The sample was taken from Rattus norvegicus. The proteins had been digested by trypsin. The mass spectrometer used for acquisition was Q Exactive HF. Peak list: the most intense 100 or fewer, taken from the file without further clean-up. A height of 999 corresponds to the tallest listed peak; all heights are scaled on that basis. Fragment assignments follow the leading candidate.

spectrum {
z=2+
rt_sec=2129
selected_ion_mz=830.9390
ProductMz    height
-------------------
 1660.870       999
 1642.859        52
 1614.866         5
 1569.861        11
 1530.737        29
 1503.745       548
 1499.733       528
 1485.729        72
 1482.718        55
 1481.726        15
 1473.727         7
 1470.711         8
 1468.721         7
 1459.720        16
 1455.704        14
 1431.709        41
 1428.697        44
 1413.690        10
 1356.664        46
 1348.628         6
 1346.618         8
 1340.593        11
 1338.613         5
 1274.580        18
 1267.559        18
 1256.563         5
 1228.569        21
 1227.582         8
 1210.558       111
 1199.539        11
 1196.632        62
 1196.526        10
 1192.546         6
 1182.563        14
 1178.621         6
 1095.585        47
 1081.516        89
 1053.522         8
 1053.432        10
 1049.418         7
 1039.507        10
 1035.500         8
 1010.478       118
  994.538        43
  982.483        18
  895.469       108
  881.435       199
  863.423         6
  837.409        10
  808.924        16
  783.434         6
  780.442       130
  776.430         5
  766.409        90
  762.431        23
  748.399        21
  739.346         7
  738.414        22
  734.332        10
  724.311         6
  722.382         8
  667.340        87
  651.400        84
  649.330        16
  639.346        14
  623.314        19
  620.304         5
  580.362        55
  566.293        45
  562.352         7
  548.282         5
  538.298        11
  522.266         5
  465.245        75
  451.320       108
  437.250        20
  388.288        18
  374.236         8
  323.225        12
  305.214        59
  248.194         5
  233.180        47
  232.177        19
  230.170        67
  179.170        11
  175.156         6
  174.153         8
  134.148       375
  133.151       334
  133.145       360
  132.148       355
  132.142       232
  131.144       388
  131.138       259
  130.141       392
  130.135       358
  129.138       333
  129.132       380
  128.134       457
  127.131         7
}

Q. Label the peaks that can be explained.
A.
- y1 +K[TMTpro], 451.320
- y2 +E, 580.362
- y3 +A, 651.400
- y4 +E, 780.442
- y5 +D, 895.469
- y6 +V, 994.538
- y7 +T, 1095.585
- y8 +T, 1196.632
- b1 +[TMTpro]-C[Carbamidomethyl], 465.245
- b2 +T, 566.293
- b3 +T, 667.340
- b4 +V, 766.409
- b5 +D, 881.435
- b6 +E, 1010.478
- b7 +A, 1081.516
- b8 +E, 1210.558
- y2-H2O, 562.352
- y4-H2O, 762.431
- y8-H2O, 1178.621
- b2-H2O, 548.282
- b3-H2O, 649.330
- b4-H2O, 748.399
- b5-H2O, 863.423
- b8-H2O, 1192.546
- a1, 437.250
- a2, 538.298
- a3, 639.346
- a4, 738.414
- a6, 982.483
- a7, 1053.522
- a8, 1182.563
- precursor, 1660.870
- tag ion, 305.214
- reporter ion, 127.131
- reporter ion, 128.134
- reporter ion, 129.132
- reporter ion, 129.138
- reporter ion, 130.135
- reporter ion, 130.141
- reporter ion, 131.138
- reporter ion, 131.144
- reporter ion, 132.142
- reporter ion, 132.148
- reporter ion, 133.145
- reporter ion, 133.151
- reporter ion, 134.148

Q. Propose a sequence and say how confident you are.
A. {"[TMTpro]-C[Carbamidomethyl]TTVDEAEK[TMTpro]": "99%"}